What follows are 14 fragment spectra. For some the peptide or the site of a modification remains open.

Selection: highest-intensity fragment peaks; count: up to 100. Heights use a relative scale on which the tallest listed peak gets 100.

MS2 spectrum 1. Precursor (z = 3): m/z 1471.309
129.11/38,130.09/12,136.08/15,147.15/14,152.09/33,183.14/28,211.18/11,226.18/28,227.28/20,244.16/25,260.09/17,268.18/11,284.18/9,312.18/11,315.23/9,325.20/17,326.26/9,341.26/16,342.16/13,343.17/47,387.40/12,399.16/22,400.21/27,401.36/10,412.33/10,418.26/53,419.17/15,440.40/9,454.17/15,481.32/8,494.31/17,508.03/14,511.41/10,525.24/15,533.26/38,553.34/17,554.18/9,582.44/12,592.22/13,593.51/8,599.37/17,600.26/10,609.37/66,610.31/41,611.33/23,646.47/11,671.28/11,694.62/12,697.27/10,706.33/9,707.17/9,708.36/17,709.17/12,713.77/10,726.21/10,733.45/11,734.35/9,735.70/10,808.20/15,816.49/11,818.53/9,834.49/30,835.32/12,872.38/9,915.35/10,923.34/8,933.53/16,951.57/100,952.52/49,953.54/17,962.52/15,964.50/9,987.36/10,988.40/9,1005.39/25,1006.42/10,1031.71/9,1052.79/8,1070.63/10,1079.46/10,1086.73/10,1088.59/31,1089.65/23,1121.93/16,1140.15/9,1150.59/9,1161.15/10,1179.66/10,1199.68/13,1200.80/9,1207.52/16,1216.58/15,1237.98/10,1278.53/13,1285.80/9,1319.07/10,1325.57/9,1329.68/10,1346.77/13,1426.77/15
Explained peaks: nothing assigned
Rank 1: none found
Precursor neutral mass: 4410.905 Da

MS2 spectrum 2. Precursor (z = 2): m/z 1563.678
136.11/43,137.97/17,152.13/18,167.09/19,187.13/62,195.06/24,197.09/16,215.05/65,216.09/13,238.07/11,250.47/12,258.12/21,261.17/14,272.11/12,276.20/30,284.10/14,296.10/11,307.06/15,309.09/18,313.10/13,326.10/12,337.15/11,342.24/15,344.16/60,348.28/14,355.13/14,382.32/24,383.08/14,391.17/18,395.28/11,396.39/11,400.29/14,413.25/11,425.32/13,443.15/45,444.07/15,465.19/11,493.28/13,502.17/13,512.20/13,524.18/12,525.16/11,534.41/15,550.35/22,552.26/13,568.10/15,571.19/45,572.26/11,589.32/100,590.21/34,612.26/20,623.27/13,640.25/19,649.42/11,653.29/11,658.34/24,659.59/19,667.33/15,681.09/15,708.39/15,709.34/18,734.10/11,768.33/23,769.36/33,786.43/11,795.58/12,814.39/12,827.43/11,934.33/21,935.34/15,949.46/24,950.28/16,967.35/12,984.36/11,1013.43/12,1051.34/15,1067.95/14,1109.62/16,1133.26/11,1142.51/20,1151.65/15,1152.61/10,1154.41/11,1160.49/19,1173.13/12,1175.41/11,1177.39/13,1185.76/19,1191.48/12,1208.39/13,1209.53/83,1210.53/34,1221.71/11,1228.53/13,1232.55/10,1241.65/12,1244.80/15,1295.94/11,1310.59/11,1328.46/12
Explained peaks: nothing assigned
Rank 1: no confident match
Precursor neutral mass: 3125.341 Da

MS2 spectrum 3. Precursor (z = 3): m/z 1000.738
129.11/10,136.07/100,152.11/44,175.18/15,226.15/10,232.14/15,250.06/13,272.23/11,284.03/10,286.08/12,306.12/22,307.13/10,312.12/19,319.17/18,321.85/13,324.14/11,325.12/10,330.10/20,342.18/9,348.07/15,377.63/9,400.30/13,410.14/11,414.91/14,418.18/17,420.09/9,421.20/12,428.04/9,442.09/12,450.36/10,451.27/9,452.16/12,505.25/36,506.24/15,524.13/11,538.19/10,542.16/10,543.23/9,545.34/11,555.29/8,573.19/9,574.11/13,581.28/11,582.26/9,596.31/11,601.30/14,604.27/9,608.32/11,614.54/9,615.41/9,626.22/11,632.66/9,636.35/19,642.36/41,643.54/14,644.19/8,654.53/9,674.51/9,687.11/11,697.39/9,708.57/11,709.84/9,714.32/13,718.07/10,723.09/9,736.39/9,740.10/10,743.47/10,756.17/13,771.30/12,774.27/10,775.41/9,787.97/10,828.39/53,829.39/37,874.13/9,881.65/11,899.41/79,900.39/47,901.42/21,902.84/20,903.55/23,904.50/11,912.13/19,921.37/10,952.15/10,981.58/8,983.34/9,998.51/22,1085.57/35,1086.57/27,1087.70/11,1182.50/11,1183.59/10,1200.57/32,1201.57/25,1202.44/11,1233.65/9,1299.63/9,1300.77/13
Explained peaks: y(1) = 175.18; y(2) = 232.14; y(3) = 319.17; y(5) = 505.25; y(6) = 642.36; y(6)(2+) = 321.85; y(7) = 771.30; y(8) = 828.39; y(9) = 899.41; y(9)(2+) = 450.36; y(10) = 998.51; y(11) = 1085.57; y(12) = 1200.57; y(13) = 1299.63; b(8)(2+) = 442.09; y(12)-H2O = 1182.50; b(3)-H3PO4 = 348.07; b(3)-H2O = 428.04; y(4) or a(3) = 418.18; y(5)+i = 506.24; y(6)+i = 643.54; y(8)+i = 829.39; y(9)+i = 900.39; y(11)+i = 1086.57; y(12)-H2O+i = 1183.59; y(12)+i = 1201.57
Rank 1: T[+79.9663]S[+79.9663]PADHGGSVGSESGGSAVDSVAGEHSVSGR
ID confidence: toss-up
Lower-ranked matches: TS[+79.9663]PADHGGS[+79.9663]VGSESGGSAVDSVAGEHSVSGR [long shot]; TS[+79.9663]PADHGGSVGS[+79.9663]ESGGSAVDSVAGEHSVSGR [long shot]; TS[+79.9663]PADHGGSVGSESGGS[+79.9663]AVDSVAGEHSVSGR [long shot]
The site of the modification is ambiguous.
Precursor neutral mass: 2999.192 Da

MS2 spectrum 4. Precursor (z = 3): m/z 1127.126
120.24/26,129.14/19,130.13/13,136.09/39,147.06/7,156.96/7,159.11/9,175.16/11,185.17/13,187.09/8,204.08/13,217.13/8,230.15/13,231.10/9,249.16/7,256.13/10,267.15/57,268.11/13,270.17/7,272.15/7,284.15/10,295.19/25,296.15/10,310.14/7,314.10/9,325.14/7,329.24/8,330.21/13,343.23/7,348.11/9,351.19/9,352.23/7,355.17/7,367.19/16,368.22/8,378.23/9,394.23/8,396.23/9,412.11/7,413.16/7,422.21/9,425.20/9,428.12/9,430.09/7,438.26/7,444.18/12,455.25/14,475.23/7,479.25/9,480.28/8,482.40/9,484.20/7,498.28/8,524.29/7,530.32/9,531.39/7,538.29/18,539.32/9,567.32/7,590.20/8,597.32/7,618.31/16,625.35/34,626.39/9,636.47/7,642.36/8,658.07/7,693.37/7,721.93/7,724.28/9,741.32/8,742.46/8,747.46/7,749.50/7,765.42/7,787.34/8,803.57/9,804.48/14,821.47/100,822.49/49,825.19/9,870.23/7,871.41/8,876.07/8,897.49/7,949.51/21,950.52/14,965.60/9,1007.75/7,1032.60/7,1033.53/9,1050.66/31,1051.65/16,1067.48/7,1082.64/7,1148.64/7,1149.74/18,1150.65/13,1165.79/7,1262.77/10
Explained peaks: nothing assigned
Rank 1: unidentified
Precursor neutral mass: 3378.356 Da

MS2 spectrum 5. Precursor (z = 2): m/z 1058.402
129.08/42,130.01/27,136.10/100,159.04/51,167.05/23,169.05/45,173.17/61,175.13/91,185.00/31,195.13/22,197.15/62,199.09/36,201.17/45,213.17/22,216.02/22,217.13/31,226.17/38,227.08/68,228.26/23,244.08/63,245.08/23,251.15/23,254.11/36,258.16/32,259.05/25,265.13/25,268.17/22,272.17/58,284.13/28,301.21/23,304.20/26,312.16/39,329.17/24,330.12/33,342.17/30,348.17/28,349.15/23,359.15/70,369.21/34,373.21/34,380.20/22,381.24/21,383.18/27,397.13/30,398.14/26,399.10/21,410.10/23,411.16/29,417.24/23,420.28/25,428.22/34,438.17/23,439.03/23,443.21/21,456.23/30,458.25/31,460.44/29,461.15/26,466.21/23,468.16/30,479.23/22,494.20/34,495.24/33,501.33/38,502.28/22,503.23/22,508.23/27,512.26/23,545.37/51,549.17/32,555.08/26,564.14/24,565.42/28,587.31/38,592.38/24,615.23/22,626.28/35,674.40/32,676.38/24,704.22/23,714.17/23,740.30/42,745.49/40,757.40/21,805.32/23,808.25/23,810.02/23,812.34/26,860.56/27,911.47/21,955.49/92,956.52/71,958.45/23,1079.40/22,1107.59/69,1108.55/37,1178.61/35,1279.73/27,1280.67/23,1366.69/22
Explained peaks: nothing assigned
Rank 1: unknown
Precursor neutral mass: 2114.789 Da

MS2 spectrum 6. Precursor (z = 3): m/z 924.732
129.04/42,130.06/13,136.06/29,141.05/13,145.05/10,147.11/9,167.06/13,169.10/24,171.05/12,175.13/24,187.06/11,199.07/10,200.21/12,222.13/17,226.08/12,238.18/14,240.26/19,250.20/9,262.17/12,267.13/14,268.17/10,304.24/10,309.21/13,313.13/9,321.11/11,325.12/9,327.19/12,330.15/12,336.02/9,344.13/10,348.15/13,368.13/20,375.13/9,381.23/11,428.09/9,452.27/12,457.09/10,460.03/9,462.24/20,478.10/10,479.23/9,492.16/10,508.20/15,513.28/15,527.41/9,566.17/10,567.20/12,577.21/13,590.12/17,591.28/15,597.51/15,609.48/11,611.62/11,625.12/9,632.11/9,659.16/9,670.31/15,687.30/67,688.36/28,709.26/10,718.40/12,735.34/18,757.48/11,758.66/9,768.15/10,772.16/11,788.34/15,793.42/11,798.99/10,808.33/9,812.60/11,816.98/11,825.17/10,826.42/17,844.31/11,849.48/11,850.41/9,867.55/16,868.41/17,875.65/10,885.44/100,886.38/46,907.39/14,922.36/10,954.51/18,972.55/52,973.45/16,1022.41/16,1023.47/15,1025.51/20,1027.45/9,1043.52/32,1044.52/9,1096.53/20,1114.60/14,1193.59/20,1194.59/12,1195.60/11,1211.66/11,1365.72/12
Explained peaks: y(1) = 175.13; y(2) = 304.24; y(3) = 375.13; y(4) = 462.24; y(6) = 687.30; y(7) = 788.34; y(8) = 885.44; y(9) = 972.55; y(10) = 1043.52; y(11) = 1114.60; y(12) = 1211.66; y(16)(2+) = 826.42; b(2) = 200.21; y(6)-NH3 = 670.31; y(9)-H2O = 954.51; y(10)-H2O = 1025.51; y(11)-H2O = 1096.53; y(12)-H2O = 1193.59; y(6)+i = 688.36; y(8)+i = 886.38; y(9)+i = 973.45; y(10)+i = 1044.52
Rank 1: AKPAAQS[+79.9663]EEETATS[+79.9663]PAASPTPQSAER
ID confidence: likely
Lower-ranked matches: AKPAAQSEEET[+79.9663]ATS[+79.9663]PAASPTPQSAER [long shot]; AKPAAQS[+79.9663]EEETAT[+79.9663]SPAASPTPQSAER [long shot]
The site of the modification is ambiguous.
From protein: Eukaryotic translation initiation factor 3 subunit B (Eif3b, Q8JZQ9) | Precursor neutral mass: 2771.174 Da

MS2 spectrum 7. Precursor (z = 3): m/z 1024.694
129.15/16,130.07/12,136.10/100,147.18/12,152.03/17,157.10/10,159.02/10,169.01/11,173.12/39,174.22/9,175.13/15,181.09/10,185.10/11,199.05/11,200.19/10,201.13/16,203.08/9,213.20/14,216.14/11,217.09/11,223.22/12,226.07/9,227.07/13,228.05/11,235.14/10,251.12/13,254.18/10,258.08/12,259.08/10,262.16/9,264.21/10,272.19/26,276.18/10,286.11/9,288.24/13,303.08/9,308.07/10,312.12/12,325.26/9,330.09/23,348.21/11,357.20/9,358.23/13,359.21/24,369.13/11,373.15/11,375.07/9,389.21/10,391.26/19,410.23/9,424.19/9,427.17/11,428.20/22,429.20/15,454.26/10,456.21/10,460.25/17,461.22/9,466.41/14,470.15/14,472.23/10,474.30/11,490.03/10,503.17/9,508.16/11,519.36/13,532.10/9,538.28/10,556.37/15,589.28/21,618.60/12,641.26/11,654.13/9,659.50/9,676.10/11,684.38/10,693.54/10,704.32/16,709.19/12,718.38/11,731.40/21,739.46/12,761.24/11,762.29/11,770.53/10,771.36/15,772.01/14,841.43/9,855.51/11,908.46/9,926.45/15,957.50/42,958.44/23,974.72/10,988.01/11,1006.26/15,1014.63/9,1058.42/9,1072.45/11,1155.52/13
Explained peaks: nothing assigned
Rank 1: none found
Precursor neutral mass: 3071.060 Da

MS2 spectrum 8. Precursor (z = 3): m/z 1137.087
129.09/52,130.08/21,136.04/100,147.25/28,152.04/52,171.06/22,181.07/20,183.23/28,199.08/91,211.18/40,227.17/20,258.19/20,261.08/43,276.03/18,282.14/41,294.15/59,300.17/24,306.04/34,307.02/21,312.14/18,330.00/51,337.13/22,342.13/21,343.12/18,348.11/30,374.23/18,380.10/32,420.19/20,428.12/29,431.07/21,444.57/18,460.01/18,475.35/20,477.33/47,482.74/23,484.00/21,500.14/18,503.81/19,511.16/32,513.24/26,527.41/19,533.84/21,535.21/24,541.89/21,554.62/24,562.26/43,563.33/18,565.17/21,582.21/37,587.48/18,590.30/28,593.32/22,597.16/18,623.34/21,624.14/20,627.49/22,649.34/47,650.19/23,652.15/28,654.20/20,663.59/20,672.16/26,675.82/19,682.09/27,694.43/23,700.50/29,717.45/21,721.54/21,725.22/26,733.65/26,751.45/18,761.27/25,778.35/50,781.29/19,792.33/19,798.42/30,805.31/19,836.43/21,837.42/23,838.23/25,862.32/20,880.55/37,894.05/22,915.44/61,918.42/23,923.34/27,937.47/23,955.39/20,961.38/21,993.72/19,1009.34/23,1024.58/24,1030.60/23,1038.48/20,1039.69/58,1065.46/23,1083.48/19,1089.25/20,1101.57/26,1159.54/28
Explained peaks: y(1) = 147.25; y(2) = 261.08; y(4) = 477.33; y(6) = 649.34; y(7) = 778.35; y(8) = 915.44; y(9) = 1030.60; y(10) = 1159.54; b(2) = 199.08; b(3) = 380.10; b(5) = 590.30; b(7) = 792.33; y(1)-H2O = 129.09; b(3)-H3PO4 = 282.14; b(6)-H3PO4 = 623.34; b(7)-H3PO4 = 694.43; a(2) = 171.06; y(6)+i = 650.19
Rank 1: TPT[+79.9663]PLMANDSTETS[+79.9663]EAGEEEEDHEGDSENK
ID confidence: long shot
Lower-ranked matches: TPT[+79.9663]PLMANDS[+79.9663]TETSEAGEEEEDHEGDSENK [long shot]; TPT[+79.9663]PLMANDST[+79.9663]ETSEAGEEEEDHEGDSENK [long shot]; TPT[+79.9663]PLMANDSTET[+79.9663]SEAGEEEEDHEGDSENK [long shot]
The site of the modification is ambiguous.
Precursor neutral mass: 3408.239 Da

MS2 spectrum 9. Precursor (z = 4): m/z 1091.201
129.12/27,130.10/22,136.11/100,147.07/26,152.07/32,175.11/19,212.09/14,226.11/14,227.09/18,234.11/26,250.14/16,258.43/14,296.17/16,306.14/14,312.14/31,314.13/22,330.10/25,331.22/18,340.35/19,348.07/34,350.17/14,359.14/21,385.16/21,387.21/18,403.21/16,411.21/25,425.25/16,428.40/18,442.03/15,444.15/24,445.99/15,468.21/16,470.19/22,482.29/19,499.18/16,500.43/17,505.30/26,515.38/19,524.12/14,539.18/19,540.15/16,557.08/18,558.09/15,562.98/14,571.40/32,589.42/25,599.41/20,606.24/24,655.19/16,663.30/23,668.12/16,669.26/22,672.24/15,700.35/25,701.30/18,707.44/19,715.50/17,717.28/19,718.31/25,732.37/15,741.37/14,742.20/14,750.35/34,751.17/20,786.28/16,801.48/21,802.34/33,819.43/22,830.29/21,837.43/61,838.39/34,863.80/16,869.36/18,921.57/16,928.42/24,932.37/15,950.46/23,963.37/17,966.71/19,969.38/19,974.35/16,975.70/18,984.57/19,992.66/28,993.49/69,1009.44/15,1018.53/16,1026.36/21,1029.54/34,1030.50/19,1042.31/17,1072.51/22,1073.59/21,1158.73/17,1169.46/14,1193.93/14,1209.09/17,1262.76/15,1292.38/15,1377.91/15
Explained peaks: nothing assigned
Rank 1: unidentified
Precursor neutral mass: 4360.775 Da

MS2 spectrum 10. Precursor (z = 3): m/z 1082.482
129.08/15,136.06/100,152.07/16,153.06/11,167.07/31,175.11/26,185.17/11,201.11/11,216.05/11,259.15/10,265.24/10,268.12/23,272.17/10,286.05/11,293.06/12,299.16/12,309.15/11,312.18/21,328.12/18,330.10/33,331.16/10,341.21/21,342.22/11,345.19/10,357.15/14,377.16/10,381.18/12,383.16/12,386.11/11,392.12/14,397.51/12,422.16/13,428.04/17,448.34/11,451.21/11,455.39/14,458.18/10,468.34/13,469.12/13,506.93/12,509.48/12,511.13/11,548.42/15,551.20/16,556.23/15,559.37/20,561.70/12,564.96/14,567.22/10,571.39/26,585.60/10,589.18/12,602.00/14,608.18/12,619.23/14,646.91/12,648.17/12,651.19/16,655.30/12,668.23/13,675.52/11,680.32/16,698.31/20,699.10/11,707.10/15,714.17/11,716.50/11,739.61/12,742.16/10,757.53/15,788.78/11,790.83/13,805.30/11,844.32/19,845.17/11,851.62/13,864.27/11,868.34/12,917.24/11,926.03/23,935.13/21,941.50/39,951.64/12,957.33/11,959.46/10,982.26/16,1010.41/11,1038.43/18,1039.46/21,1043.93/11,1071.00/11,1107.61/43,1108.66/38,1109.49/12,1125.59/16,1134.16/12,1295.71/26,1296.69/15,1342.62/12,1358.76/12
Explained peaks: nothing assigned
Rank 1: none found
Precursor neutral mass: 3244.424 Da

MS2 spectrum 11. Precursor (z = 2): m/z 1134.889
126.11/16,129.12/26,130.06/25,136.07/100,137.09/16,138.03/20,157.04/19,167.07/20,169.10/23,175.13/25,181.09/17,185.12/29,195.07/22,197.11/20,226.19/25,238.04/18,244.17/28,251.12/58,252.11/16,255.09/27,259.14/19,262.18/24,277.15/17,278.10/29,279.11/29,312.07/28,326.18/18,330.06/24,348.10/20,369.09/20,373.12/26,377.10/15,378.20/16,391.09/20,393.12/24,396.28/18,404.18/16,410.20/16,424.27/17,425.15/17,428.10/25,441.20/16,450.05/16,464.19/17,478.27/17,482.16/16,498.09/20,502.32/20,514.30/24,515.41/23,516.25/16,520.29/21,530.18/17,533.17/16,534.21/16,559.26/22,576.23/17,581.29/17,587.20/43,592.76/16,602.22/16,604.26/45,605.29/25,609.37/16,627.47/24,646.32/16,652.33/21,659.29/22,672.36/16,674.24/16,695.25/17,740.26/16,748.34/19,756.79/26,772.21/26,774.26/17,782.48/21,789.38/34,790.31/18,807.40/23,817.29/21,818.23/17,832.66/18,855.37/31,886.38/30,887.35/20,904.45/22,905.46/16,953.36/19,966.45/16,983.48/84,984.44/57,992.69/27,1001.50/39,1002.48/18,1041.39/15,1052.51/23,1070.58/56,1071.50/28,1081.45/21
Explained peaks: y(2) = 262.18; y(3) = 391.09; y(4) = 520.29; b(2) = 279.11; b(3) = 393.12; b(4) = 464.19; b(7) = 789.38; y(1)-H2O = 129.12; y(7)-H3PO4 = 807.40; y(8)-H3PO4 = 904.45; y(9)-H3PO4 = 1001.50; b(5)-H3PO4 = 533.17; b(6)-H3PO4 = 604.26; b(7)-NH3 = 772.21; a(2) = 251.12; a(6) = 674.24; Y immonium = 136.07; b(7)+i = 790.31
Rank 1: DYNAS[+79.9663]ASTIS[+79.9663]PPSS[+79.9663]MEEDK
ID confidence: long shot
Lower-ranked matches: DYNASAST[+79.9663]IS[+79.9663]PPSS[+79.9663]MEEDK [long shot]; DYNASAS[+79.9663]TIS[+79.9663]PPSS[+79.9663]MEEDK [long shot]; DYNASASTIS[+79.9663]PPS[+79.9663]S[+79.9663]MEEDK [long shot]
The site of the modification is ambiguous.
Precursor neutral mass: 2267.763 Da

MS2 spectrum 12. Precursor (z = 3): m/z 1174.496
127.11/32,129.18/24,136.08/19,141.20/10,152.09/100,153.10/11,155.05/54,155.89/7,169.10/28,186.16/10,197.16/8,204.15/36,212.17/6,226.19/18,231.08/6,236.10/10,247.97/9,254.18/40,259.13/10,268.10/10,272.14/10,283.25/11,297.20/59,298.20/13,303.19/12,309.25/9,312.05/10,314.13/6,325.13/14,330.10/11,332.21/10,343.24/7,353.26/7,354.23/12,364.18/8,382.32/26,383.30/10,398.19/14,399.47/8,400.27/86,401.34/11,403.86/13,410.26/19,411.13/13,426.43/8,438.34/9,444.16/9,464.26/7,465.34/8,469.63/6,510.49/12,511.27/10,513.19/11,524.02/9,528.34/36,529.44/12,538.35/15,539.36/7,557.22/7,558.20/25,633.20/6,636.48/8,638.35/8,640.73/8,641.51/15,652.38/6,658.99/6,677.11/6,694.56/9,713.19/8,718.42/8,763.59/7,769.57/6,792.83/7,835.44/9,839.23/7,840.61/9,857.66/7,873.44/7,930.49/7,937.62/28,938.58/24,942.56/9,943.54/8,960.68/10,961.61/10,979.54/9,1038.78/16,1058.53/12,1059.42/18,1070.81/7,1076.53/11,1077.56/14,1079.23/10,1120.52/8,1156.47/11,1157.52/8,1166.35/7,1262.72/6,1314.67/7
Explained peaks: y(2) = 204.15; y(3) = 303.19; y(3)(2+) = 152.09; y(4) = 400.27; y(5) = 528.34; y(6) = 641.51; y(7) = 769.57; y(8) = 840.61; y(9) = 937.62; y(10) = 1038.78; b(2) = 155.05; b(3) = 254.18; b(4) = 325.13; y(2)-H2O = 186.16; b(3)-H2O = 236.10; b(5)-H2O = 364.18; b(6)-H2O = 465.34; b(13)-H2O = 1156.47; a(2) = 127.11; a(3) = 226.19; a(4) = 297.20; a(5) = 354.23; b(5) or y(4)-H2O = 382.32; y(4)+i = 401.34; y(5)+i = 529.44; b(13)-H2O+i = 1157.52
Rank 1: GPVAGTGEDSESSSKEES[+79.9663]DS[+79.9663]EEETPAQIKPVGK
ID confidence: long shot
Lower-ranked matches: GPVAGTGEDSESS[+79.9663]S[+79.9663]KEESDSEEETPAQIKPVGK [long shot]; GPVAGTGEDSES[+79.9663]SS[+79.9663]KEESDSEEETPAQIKPVGK [long shot]; GPVAGTGEDSESSS[+79.9663]KEES[+79.9663]DSEEETPAQIKPVGK [long shot]
The site of the modification is ambiguous.
Precursor neutral mass: 3520.466 Da

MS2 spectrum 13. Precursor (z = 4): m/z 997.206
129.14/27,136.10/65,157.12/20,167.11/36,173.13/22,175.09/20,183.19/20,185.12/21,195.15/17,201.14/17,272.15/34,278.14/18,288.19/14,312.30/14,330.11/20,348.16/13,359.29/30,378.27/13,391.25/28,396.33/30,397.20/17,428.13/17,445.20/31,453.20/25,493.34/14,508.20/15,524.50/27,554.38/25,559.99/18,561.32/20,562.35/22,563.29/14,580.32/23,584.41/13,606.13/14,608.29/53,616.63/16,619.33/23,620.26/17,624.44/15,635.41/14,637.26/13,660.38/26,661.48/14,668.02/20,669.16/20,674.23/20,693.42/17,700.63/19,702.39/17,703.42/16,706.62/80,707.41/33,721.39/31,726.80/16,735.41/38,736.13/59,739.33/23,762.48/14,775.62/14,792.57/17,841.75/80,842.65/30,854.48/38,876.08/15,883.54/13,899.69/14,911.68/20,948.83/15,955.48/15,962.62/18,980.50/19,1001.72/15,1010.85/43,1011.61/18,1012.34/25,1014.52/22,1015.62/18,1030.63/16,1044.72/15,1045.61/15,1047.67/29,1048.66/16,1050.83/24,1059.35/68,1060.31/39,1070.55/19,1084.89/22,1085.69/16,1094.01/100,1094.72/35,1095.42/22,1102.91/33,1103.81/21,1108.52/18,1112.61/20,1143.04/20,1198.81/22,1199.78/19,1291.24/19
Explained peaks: nothing assigned
Rank 1: unknown
Precursor neutral mass: 3984.795 Da

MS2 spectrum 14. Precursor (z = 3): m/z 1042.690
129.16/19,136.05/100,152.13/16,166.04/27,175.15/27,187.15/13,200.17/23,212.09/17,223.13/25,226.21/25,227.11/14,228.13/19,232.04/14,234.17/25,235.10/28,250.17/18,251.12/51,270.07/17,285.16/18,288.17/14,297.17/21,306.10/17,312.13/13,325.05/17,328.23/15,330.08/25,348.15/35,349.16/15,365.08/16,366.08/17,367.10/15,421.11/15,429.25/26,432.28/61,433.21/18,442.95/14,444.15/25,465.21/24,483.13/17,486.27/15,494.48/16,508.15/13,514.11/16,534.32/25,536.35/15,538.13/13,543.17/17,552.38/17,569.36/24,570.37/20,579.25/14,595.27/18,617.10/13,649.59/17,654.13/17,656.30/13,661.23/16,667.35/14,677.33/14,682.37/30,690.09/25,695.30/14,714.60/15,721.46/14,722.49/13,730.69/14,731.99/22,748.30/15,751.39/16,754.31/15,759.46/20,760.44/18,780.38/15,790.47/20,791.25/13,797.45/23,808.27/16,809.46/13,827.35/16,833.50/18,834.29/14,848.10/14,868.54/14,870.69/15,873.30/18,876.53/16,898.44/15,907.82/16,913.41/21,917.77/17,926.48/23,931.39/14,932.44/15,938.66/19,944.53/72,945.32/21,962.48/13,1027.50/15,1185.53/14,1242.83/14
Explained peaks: nothing assigned
Rank 1: no peptide assigned
Precursor neutral mass: 3125.048 Da

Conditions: The sample was taken from Mus musculus. The instrument used was Orbitrap Fusion Lumos. Fragment tolerance: 0.5 m/z.